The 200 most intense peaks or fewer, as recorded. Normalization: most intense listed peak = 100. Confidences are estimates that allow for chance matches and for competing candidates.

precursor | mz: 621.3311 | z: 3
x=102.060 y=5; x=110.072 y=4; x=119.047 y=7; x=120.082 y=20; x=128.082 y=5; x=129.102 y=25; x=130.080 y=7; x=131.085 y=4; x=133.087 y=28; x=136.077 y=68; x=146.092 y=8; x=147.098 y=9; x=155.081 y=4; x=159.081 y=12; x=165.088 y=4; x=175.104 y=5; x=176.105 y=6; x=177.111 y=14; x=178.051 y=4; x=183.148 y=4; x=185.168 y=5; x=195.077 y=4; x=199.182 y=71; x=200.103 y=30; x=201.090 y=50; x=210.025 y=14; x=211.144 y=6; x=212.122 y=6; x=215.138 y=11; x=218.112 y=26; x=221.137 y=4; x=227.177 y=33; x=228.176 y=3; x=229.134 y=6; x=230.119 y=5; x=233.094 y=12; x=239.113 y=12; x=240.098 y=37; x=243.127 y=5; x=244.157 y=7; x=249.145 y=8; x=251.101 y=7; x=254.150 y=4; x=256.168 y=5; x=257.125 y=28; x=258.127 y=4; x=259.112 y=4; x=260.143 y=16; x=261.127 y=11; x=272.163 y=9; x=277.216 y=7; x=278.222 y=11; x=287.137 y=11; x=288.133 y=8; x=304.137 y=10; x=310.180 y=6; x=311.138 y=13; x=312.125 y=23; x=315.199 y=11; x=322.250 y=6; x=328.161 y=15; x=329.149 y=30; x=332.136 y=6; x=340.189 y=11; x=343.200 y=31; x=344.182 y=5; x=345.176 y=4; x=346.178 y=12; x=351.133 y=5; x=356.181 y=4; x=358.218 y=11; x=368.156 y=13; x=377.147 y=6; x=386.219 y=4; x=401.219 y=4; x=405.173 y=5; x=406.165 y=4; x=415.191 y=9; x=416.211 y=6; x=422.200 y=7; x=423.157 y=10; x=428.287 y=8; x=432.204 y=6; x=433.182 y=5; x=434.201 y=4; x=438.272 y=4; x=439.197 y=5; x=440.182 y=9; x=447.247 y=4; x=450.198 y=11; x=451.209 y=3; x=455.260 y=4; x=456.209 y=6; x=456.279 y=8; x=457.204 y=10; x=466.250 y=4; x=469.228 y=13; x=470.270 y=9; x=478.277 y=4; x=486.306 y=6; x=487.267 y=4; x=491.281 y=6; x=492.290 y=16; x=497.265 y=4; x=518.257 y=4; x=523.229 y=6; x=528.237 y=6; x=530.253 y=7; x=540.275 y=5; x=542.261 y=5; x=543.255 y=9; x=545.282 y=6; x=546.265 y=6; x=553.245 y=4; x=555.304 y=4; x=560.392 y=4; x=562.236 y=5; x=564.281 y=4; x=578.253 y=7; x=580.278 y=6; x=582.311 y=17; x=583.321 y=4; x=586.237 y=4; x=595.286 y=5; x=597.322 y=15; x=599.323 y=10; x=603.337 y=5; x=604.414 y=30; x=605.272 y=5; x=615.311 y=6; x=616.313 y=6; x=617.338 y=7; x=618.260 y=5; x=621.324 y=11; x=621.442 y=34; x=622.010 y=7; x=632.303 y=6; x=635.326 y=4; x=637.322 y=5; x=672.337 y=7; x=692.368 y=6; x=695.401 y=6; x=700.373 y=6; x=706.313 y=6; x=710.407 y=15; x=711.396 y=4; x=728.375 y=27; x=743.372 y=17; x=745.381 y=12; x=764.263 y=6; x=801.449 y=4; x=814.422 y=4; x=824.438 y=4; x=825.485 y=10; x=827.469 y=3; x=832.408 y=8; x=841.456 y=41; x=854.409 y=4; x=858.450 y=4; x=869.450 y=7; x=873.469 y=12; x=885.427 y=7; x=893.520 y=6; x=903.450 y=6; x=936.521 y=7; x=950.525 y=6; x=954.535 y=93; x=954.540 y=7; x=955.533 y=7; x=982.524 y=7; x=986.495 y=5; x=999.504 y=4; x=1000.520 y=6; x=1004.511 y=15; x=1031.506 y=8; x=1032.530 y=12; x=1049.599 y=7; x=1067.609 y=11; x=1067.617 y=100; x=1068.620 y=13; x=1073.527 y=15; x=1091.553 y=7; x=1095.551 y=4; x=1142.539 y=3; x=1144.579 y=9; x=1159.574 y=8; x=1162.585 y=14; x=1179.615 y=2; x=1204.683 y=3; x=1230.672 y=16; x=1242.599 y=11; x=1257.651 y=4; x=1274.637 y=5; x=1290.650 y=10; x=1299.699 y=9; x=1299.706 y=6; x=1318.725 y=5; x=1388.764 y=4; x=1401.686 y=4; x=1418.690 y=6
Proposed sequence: IIMKPLEELYSAQQQA (prob. 99%)
Mods: none; Precursor error: +3.2 ppm; Intensity explained: 35%; Bonds covered: 10 of 15; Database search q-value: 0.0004; Taxon: Bacillus thuringiensis
Fragment matches: 218.112 y2; 346.178 y3; 632.303 y6; 227.177 b2; 358.218 b3; 486.306 b4; 825.485 b7; 954.535 b8; 1067.617 b9; 1230.672 b10; 1388.764 b12; 200.103 y2-H2O; 201.090 y2-NH3; 328.161 y3-H2O; 329.149 y3-NH3; 457.204 y4-NH3; 528.237 y5-NH3; 936.521 b8-H2O; 1049.599 b9-H2O; 1299.699 b11-H2O; 814.422 b14-NH3++; 199.182 a2; 287.137 internal SAQ; 340.189 internal PLE; 415.191 internal SAQQ; 450.198 internal YSAQ; 469.228 internal PLEE; 582.311 internal PLEEL; 745.381 internal PLEELY; 136.077 Y immonium; 955.533 b8 M+1; 1068.620 b9 M+1

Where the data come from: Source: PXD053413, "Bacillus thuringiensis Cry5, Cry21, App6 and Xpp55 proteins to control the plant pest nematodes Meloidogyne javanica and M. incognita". Sampled organism(s): Bacillus thuringiensis. Enzyme: trypsin. Data were collected on TripleTOF 6600.